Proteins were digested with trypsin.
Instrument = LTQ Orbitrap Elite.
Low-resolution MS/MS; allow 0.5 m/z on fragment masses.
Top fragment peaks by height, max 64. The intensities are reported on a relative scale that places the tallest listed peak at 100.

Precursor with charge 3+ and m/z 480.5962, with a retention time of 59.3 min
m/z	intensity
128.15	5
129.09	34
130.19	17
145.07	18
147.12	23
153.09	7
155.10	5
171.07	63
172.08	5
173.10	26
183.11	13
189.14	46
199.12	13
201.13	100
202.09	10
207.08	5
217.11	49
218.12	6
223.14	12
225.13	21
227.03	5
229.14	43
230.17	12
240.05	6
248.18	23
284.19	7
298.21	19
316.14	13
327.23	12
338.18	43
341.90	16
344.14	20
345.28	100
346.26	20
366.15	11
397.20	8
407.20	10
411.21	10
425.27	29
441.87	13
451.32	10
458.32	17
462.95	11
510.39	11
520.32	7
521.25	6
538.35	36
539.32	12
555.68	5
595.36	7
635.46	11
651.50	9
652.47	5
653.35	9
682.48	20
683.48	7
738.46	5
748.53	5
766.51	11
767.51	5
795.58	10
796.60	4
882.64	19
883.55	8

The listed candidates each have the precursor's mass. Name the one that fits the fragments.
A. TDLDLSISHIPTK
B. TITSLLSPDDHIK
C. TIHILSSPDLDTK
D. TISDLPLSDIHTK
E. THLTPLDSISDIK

A

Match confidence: 99%
Assigned peaks:
* 129.09 = y1-18
* 147.12 = y1
* 173.10 = y3^2+
* 189.14 = a2
* 199.12 = b2-18
* 217.11 = b2
* 248.18 = y2
* 298.21 = y5^2+
* 327.23 = y3-18
* 341.90 = y6^2+
* 345.28 = y3
* 441.87 = y8^2+
* 458.32 = y4
* 595.36 = y5
* 682.48 = y6
* 683.48 = y6 isotope
* 795.58 = y7
* 796.60 = y7 isotope
* 882.64 = y8
* 883.55 = y8 isotope